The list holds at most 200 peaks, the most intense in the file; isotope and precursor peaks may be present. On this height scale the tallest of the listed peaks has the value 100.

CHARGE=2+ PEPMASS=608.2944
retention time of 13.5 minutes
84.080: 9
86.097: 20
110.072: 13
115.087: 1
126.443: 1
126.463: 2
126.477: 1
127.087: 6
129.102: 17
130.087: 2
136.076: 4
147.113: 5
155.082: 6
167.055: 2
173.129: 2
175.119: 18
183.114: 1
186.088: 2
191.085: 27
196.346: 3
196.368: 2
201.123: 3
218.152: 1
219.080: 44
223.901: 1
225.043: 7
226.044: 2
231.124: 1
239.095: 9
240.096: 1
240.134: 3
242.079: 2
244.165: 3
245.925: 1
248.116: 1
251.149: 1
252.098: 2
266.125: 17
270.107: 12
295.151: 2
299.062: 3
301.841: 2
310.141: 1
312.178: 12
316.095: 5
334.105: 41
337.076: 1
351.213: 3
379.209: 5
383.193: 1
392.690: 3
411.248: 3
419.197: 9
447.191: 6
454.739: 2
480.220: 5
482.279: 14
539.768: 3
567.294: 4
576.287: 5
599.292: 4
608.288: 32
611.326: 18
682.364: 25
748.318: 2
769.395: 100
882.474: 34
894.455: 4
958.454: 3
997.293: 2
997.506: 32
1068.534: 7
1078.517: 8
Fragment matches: 86.097 -> immonium L/I | 110.072 -> immonium H | 155.082 -> b2-CH4SO+ | 173.129 -> IS-CO internal | 175.119 -> y1+ | 183.114 -> IS-H2O internal | 191.085 -> a2+ | 201.123 -> IS internal | 219.080 -> b2+ | 270.107 -> b3-CH4SO+ | 295.151 -> y2-NH3+ | 312.178 -> y2+ | 316.095 -> b3-H2O+ | 334.105 -> b3+ | 383.193 -> b4-CH4SO+ | 411.248 -> y3+ | 419.197 -> a4+ | 447.191 -> b4+ | 482.279 -> y4+ | 599.292 -> prec-H2O++ | 611.326 -> y5+ | 682.364 -> y6+ | 769.395 -> y7+ | 882.474 -> y8+ | 997.506 -> y9+ | 1068.534 -> y10+
Peptide matches:
* M[Oxidation]ADISAEAVHR [high, 99%]
Calculated monoisotopic mass: 1214.5714 Da | Error: +2.4 ppm | Intensity explained: 70% | Bonds covered: 10 of 10 | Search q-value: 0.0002

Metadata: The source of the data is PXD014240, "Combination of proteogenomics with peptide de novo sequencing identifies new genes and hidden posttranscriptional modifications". The sample comes from Sordaria macrospora. Mycelium ground in liquid nitrogen, buffer extraction, ethanol precipitation, trypsin or GluC digestion; fractionated peptides on Ultimate 3000 nanoLC with Q Exactive HF, or unfractionated on Orbitrap Fusion Lumos for label-free quantification and PRM; PEAKS searches. Conditions of this sample: strain: R19027 (wild type); genotype: wild type; genome: PRJNA391581; material: mycelium; time: 7 days; medium: BMM liquid medium; method: trypsin digestion, pH 8. Protein digestion was performed with trypsin.